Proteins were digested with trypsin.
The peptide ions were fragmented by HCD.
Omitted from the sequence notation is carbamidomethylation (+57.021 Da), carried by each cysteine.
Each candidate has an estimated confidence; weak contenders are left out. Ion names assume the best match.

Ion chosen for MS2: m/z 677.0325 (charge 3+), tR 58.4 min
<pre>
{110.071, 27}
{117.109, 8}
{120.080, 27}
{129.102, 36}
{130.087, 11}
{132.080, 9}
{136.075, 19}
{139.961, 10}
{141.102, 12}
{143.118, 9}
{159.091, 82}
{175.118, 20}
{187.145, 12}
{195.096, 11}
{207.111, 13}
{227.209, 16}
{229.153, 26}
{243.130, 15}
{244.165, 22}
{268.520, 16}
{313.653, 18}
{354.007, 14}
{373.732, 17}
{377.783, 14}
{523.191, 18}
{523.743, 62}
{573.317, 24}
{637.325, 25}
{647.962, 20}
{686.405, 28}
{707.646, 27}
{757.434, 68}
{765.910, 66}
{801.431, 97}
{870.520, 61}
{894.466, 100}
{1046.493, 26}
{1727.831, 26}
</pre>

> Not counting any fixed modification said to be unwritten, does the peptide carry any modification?
Negative.

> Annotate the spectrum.
y16^2	894.466
y15^2	801.431
imm. W	159.091
y7	757.434
y14^2	765.910
b10^2	523.743
y8	870.520
y1-18	129.102
y6	686.405
imm. H	110.071
b10	1046.493
y5	573.317
y2	244.165
internal-LE	243.130
y1-17	130.087

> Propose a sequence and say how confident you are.
AGLWASHADHLLALLESPK
Confidence: near certain, 99%
Not ruled out: none found

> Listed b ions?
b10.

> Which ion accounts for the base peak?
m/z 894.466 is y16^2: the last 16 residues (WASHADHLLALLESPK), charge 2+.

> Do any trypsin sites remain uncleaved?
None were missed.

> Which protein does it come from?
Zinc transporter ZIP4 (SLC39A4, Q6P5W5), residues 116 to 134.